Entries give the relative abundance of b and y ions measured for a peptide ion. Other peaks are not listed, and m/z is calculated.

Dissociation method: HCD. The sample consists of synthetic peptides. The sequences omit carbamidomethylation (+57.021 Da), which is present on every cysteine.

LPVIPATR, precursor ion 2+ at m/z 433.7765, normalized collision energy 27
> mz[175.119] = 18 (y(1))
> mz[211.144] = 167 (b(2))
> mz[222.632] = 39 (y(4) 2+)
> mz[276.167] = 3 (y(2))
> mz[279.174] = 19 (y(5) 2+)
> mz[310.213] = 359 (b(3))
> mz[328.708] = 1 (y(6) 2+)
> mz[347.204] = 12 (y(3))
> mz[377.235] = 999 (y(7) 2+)
> mz[423.297] = 66 (b(4))
> mz[444.257] = 924 (y(4))
> mz[557.341] = 427 (y(5))
> mz[656.409] = 438 (y(6))
> mz[753.462] = 175 (y(7))

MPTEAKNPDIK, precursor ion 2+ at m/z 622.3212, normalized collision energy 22
> mz[147.113] = 302 (y(1))
> mz[260.197] = 909 (y(2))
> mz[330.148] = 101 (b(3))
> mz[459.191] = 118 (b(4))
> mz[472.277] = 121 (y(4))
> mz[508.275] = 312 (y(9) 2+)
> mz[530.228] = 94 (b(5))
> mz[556.801] = 632 (y(10) 2+)
> mz[658.323] = 190 (b(6))
> mz[714.414] = 148 (y(6))
> mz[772.366] = 132 (b(7))
> mz[785.452] = 108 (y(7))
> mz[984.445] = 999 (b(9))
> mz[1015.542] = 223 (y(9))
> mz[1097.530] = 204 (b(10))
> mz[1112.595] = 138 (y(10))

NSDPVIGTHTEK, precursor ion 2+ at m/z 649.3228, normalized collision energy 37
> mz[147.113] = 100 (y(1))
> mz[202.082] = 865 (b(2))
> mz[276.155] = 47 (y(2))
> mz[317.109] = 319 (b(3))
> mz[377.203] = 189 (y(3))
> mz[393.211] = 28 (y(7) 2+)
> mz[414.162] = 118 (b(4))
> mz[491.272] = 210 (y(9) 2+)
> mz[513.230] = 63 (b(5))
> mz[514.262] = 325 (y(4))
> mz[548.785] = 21 (y(10) 2+)
> mz[615.310] = 148 (y(5))
> mz[672.331] = 961 (y(6))
> mz[785.415] = 999 (y(7))
> mz[884.484] = 293 (y(8))
> mz[981.536] = 940 (y(9))
> mz[1096.563] = 125 (y(10))
> mz[1183.595] = 18 (y(11))

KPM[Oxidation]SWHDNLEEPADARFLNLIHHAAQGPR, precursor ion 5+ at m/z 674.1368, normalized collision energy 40
> mz[175.119] = 183 (y(1))
> mz[226.155] = 77 (b(2))
> mz[272.172] = 58 (y(2))
> mz[329.193] = 106 (y(3))
> mz[368.696] = 579 (y(7) 2+)
> mz[373.190] = 23 (b(3))
> mz[392.184] = 60 (b(6) 2+)
> mz[437.226] = 258 (y(8) 2+)
> mz[449.697] = 208 (b(7) 2+)
> mz[457.252] = 90 (y(4))
> mz[460.222] = 14 (b(4))
> mz[494.222] = 47 (b(12) 3+)
> mz[506.719] = 240 (b(8) 2+)
> mz[528.289] = 449 (y(5))
> mz[563.261] = 104 (b(9) 2+)
> mz[567.653] = 190 (y(15) 3+)
> mz[599.326] = 999 (y(6))
> mz[607.331] = 25 (y(11) 2+)
> mz[627.782] = 43 (b(10) 2+)
> mz[646.302] = 39 (b(5))
> mz[662.026] = 53 (y(18) 3+)
> mz[692.304] = 27 (b(11) 2+)
> mz[705.040] = 16 (y(19) 3+)
> mz[736.385] = 646 (y(7))
> mz[783.361] = 21 (b(6))
> mz[815.458] = 19 (y(14) 2+)
> mz[850.976] = 124 (y(15) 2+)
> mz[873.444] = 318 (y(8))
> mz[908.490] = 17 (y(16) 2+)
> mz[986.528] = 53 (y(9))
> mz[992.535] = 124 (y(18) 2+)
> mz[1057.056] = 25 (y(19) 2+)
> mz[1121.577] = 24 (y(20) 2+)
> mz[1213.655] = 21 (y(11))

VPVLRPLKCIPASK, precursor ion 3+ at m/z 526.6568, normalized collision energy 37
> mz[147.113] = 290 (y(1))
> mz[197.128] = 278 (b(2))
> mz[201.621] = 5 (y(4) 2+)
> mz[234.145] = 428 (y(2))
> mz[305.182] = 73 (y(3))
> mz[338.178] = 12 (y(6) 2+)
> mz[402.235] = 999 (y(4))
> mz[507.294] = 24 (y(9) 2+)
> mz[515.319] = 93 (y(5))
> mz[532.326] = 13 (b(9) 2+)
> mz[585.345] = 63 (y(10) 2+)
> mz[641.887] = 661 (y(11) 2+)
> mz[675.349] = 116 (y(6))
> mz[691.421] = 727 (y(12) 2+)
> mz[739.947] = 350 (y(13) 2+)
> mz[803.444] = 26 (y(7))
> mz[903.614] = 10 (b(8))
> mz[1013.581] = 69 (y(9))

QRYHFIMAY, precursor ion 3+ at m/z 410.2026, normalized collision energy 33
> mz[182.081] = 626 (y(1))
> mz[253.118] = 68 (y(2))
> mz[285.167] = 28 (b(2))
> mz[293.148] = 524 (b(4) 2+)
> mz[366.682] = 854 (b(5) 2+)
> mz[423.224] = 270 (b(6) 2+)
> mz[448.230] = 35 (b(3))
> mz[488.745] = 20 (b(7) 2+)
> mz[585.289] = 999 (b(4))
> mz[732.358] = 395 (b(5))
> mz[845.442] = 75 (b(6))

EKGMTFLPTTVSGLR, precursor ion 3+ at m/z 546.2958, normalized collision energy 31
> mz[175.119] = 86 (y(1))
> mz[258.145] = 53 (b(2))
> mz[288.203] = 16 (y(2))
> mz[315.166] = 21 (b(3))
> mz[345.224] = 125 (y(3))
> mz[404.207] = 17 (b(7) 2+)
> mz[415.740] = 588 (y(8) 2+)
> mz[432.257] = 521 (y(4))
> mz[472.282] = 39 (y(9) 2+)
> mz[531.325] = 304 (y(5))
> mz[545.816] = 236 (y(10) 2+)
> mz[547.254] = 55 (b(5))
> mz[632.373] = 568 (y(6))
> mz[694.323] = 295 (b(6))
> mz[733.420] = 379 (y(7))
> mz[754.419] = 12 (y(14) 2+)
> mz[807.407] = 289 (b(7))
> mz[830.473] = 999 (y(8))
> mz[1005.507] = 18 (b(9))
> mz[1106.555] = 16 (b(10))

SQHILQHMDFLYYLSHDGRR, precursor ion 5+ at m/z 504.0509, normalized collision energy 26
> mz[130.085] = 2 (y(3) 3+)
> mz[175.119] = 51 (y(1))
> mz[194.624] = 116 (y(3) 2+)
> mz[214.114] = 2 (y(5) 3+)
> mz[216.098] = 33 (b(2))
> mz[252.138] = 3 (y(4) 2+)
> mz[280.819] = 28 (y(7) 3+)
> mz[320.667] = 50 (y(5) 2+)
> mz[335.174] = 62 (y(8) 3+)
> mz[353.157] = 43 (b(3))
> mz[364.183] = 440 (y(6) 2+)
> mz[388.242] = 53 (y(3))
> mz[389.528] = 56 (y(9) 3+)
> mz[420.725] = 723 (y(7) 2+)
> mz[422.725] = 34 (b(7) 2+)
> mz[466.241] = 31 (b(4))
> mz[476.246] = 4 (y(11) 3+)
> mz[488.245] = 31 (b(8) 2+)
> mz[502.257] = 999 (y(8) 2+)
> mz[503.268] = 163 (y(4))
> mz[545.759] = 351 (b(9) 2+)
> mz[579.325] = 17 (b(5))
> mz[583.789] = 499 (y(9) 2+)
> mz[597.296] = 10 (b(14) 3+)
> mz[603.955] = 11 (y(14) 3+)
> mz[619.293] = 683 (b(10) 2+)
> mz[640.327] = 25 (y(5))
> mz[640.331] = 25 (y(10) 2+)
> mz[675.835] = 382 (b(11) 2+)
> mz[684.335] = 14 (y(16) 3+)
> mz[707.383] = 20 (b(6))
> mz[710.335] = 35 (b(17) 3+)
> mz[713.865] = 9 (y(11) 2+)
> mz[757.366] = 123 (b(12) 2+)
> mz[771.378] = 15 (y(12) 2+)
> mz[836.899] = 7 (y(13) 2+)
> mz[838.898] = 20 (b(13) 2+)
> mz[844.442] = 9 (b(7))
> mz[1090.510] = 9 (b(9))
> mz[1237.578] = 19 (b(10))
> mz[1350.662] = 11 (b(11))

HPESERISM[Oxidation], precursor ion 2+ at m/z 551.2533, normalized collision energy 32
> mz[166.053] = 102 (y(1))
> mz[235.119] = 629 (b(2))
> mz[468.730] = 85 (b(8) 2+)
> mz[482.724] = 622 (y(8) 2+)
> mz[736.337] = 85 (b(6))
> mz[738.345] = 426 (y(6))
> mz[867.388] = 388 (y(7))
> mz[964.440] = 999 (y(8))

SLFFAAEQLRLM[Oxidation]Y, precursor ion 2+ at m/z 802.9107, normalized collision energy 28
> mz[182.081] = 117 (y(1))
> mz[201.123] = 636 (b(2))
> mz[329.117] = 335 (y(2))
> mz[348.192] = 999 (b(3))
> mz[442.201] = 264 (y(3))
> mz[495.260] = 224 (b(4))
> mz[555.784] = 37 (y(9) 2+)
> mz[566.297] = 245 (b(5))
> mz[582.314] = 125 (b(10) 2+)
> mz[598.302] = 732 (y(4))
> mz[629.318] = 118 (y(10) 2+)
> mz[637.334] = 120 (b(6))
> mz[638.856] = 43 (b(11) 2+)
> mz[702.853] = 186 (y(11) 2+)
> mz[711.386] = 462 (y(5))
> mz[712.374] = 135 (b(12) 2+)
> mz[766.377] = 80 (b(7))
> mz[839.444] = 428 (y(6))
> mz[894.436] = 72 (b(8))
> mz[968.487] = 618 (y(7))
> mz[1007.520] = 75 (b(9))
> mz[1039.524] = 986 (y(8))
> mz[1110.561] = 852 (y(9))
> mz[1163.621] = 275 (b(10))
> mz[1257.630] = 452 (y(10))
> mz[1276.705] = 165 (b(11))
> mz[1404.698] = 141 (y(11))
> mz[1423.740] = 11 (b(12))

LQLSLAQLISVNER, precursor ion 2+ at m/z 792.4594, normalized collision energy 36
> mz[175.119] = 266 (y(1))
> mz[242.150] = 999 (b(2))
> mz[304.162] = 45 (y(2))
> mz[355.234] = 137 (b(3))
> mz[418.204] = 230 (y(3))
> mz[517.273] = 119 (y(4))
> mz[604.305] = 343 (y(5))
> mz[626.387] = 75 (b(6))
> mz[717.389] = 326 (y(6))
> mz[830.473] = 347 (y(7))
> mz[958.532] = 450 (y(8))
> mz[1029.569] = 752 (y(9))
> mz[1142.653] = 308 (y(10))
> mz[1229.685] = 485 (y(11))
> mz[1342.769] = 453 (y(12))

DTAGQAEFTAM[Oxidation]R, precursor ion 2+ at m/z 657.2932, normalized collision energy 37
> mz[175.119] = 645 (y(1))
> mz[217.082] = 999 (b(2))
> mz[288.119] = 280 (b(3))
> mz[322.154] = 193 (y(2))
> mz[345.140] = 456 (b(4))
> mz[393.191] = 411 (y(3))
> mz[473.199] = 153 (b(5))
> mz[494.239] = 704 (y(4))
> mz[544.236] = 132 (b(6))
> mz[641.308] = 882 (y(5))
> mz[673.279] = 24 (b(7))
> mz[770.350] = 739 (y(6))
> mz[841.387] = 974 (y(7))
> mz[969.446] = 157 (y(8))
> mz[1026.467] = 328 (y(9))
> mz[1097.504] = 94 (y(10))

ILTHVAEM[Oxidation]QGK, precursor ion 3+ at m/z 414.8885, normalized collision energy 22
> mz[147.113] = 7 (y(1))
> mz[204.134] = 15 (y(2))
> mz[227.175] = 102 (b(2))
> mz[233.145] = 10 (b(4) 2+)
> mz[240.118] = 12 (y(4) 2+)
> mz[282.679] = 19 (b(5) 2+)
> mz[304.639] = 2 (y(5) 2+)
> mz[318.197] = 9 (b(6) 2+)
> mz[328.223] = 1 (b(3))
> mz[332.193] = 11 (y(3))
> mz[340.158] = 8 (y(6) 2+)
> mz[382.719] = 4 (b(7) 2+)
> mz[389.692] = 19 (y(7) 2+)
> mz[456.236] = 5 (b(8) 2+)
> mz[458.221] = 214 (y(8) 2+)
> mz[465.282] = 33 (b(4))
> mz[479.228] = 27 (y(4))
> mz[508.745] = 891 (y(9) 2+)
> mz[520.266] = 2 (b(9) 2+)
> mz[548.776] = 7 (b(10) 2+)
> mz[564.350] = 5 (b(5))
> mz[565.287] = 999 (y(10) 2+)
> mz[608.271] = 43 (y(5))
> mz[635.388] = 4 (b(6))
> mz[679.308] = 109 (y(6))
> mz[764.430] = 2 (b(7))
> mz[778.376] = 79 (y(7))
> mz[911.466] = 1 (b(8))
> mz[915.435] = 8 (y(8))
> mz[1016.483] = 1 (y(9))

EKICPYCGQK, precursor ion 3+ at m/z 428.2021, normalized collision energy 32
> mz[147.113] = 346 (y(1))
> mz[246.615] = 41 (y(4) 2+)
> mz[258.145] = 217 (b(2))
> mz[275.171] = 64 (y(2))
> mz[332.193] = 379 (y(3))
> mz[371.229] = 60 (b(3))
> mz[376.673] = 133 (y(6) 2+)
> mz[476.207] = 31 (b(7) 2+)
> mz[492.223] = 999 (y(4))
> mz[531.260] = 128 (b(4))
> mz[577.278] = 36 (y(9) 2+)
> mz[655.287] = 231 (y(5))
> mz[752.340] = 206 (y(6))